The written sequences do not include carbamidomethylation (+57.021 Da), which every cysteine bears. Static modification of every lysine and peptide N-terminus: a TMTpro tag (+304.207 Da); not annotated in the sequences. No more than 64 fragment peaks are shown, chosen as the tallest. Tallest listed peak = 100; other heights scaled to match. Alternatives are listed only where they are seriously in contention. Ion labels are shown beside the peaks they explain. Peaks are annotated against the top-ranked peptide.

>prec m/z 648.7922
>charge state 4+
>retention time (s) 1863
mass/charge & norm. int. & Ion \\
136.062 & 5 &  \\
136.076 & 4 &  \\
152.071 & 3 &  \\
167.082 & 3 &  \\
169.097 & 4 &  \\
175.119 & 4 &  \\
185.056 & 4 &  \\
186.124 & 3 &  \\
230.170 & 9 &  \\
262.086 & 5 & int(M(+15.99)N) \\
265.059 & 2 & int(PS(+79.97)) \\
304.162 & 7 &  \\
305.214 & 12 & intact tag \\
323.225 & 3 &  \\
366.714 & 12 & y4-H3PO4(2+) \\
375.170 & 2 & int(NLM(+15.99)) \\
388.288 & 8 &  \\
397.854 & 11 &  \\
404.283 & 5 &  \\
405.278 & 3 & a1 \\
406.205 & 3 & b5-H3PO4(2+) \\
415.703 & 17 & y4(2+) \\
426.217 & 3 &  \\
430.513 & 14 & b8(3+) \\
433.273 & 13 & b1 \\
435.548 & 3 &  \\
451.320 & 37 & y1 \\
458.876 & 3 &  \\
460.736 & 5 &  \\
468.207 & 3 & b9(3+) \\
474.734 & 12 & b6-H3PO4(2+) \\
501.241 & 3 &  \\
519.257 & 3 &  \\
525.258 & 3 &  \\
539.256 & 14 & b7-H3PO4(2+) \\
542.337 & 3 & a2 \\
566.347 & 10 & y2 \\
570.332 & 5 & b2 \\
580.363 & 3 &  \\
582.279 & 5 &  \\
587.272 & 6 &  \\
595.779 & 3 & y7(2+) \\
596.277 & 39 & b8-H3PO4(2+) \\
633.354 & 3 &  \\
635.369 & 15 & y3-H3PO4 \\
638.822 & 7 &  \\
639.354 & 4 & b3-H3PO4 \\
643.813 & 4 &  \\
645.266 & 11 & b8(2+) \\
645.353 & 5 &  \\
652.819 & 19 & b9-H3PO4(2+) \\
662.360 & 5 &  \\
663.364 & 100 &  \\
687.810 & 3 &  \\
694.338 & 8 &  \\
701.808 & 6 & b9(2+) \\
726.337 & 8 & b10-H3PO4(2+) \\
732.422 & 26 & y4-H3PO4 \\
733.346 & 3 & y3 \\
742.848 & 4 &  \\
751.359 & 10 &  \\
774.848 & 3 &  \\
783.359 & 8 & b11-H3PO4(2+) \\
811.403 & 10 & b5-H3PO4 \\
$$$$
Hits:
* QHS(+79.97)GDHENLM(+15.99)NVPS(+79.97)DK [99%]
Mass error: +0.9 ppm; Matched intensity: 55%; Bonds covered: 8 of 15; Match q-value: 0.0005; Organism: Mus musculus; Precursor neutral mass: 2591.140 Da; Residues whose order the peaks leave open: S3-N8, M10-V12

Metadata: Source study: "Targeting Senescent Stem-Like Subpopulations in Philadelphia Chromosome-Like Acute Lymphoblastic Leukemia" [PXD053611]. The sample derives from Mus musculus. Conditions of this sample: run type: fraction series; material: leukemia cells from xenograft; health: CRLF2-rearranged Ph-like B-cell acute lymphoblastic leukemia; treatment: ruxolitinib in vivo; extract: TiO2 phosphopeptide enrichment; mixed channels: ruxolitinib 0, 3, 7, 28, 56 days in two xenograft models; fraction: 7. Protein digestion was performed with trypsin. Spectra were recorded on Q Exactive HF using HCD fragmentation.